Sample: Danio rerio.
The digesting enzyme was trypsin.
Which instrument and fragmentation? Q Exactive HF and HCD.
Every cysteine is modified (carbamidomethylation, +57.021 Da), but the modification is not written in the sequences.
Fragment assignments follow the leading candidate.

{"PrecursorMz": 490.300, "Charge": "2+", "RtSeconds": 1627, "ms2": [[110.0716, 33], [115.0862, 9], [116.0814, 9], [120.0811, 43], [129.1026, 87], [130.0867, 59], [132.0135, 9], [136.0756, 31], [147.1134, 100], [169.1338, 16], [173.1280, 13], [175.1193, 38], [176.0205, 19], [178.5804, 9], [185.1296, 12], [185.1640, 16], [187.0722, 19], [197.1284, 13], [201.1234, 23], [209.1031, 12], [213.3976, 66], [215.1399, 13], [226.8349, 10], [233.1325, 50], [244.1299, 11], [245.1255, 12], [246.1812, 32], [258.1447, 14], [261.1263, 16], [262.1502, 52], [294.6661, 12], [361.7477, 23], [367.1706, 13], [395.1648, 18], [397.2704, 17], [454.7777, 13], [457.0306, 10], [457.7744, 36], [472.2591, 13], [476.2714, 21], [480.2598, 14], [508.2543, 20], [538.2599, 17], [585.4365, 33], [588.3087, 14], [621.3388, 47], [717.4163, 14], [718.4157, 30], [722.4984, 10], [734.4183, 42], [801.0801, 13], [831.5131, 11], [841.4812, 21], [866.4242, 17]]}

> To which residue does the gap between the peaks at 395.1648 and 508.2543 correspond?
Gap of 113.0895 observed, consistent with residue mass 113.0841 for leucine or isoleucine (L/I).

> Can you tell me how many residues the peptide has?
Residues: 9.

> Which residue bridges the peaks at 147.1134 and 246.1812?
Between the peaks lies a gap of 99.0678, matching valine (V), for which the residue mass is 99.0684.

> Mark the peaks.
y1 (147.11), y2 (246.18), y5 (585.44), y6 (722.50), y6 2+ (361.75), y7 2+ (397.27), y8 2+ (454.78), b2 (187.07), b4 (395.16), b5 (508.25), b6 (621.34), b7 (734.42), y1-H2O (129.10), y1-NH3 (130.09), a5 (480.26), Imm-H (110.07)

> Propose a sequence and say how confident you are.
ADAHLLLVK (confident, 99%)

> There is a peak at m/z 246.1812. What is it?
At m/z 246.1812 the ion is y2, which denotes the last 2 residues (VK), charge 1+.

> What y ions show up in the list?
y1, y2, y5, y6, y7 and y8.

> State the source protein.
Cell adhesion molecule CEACAM6-like isoform X1 (si:dkey-11o1.3, A0AC58HJ93), residues 292 to 300.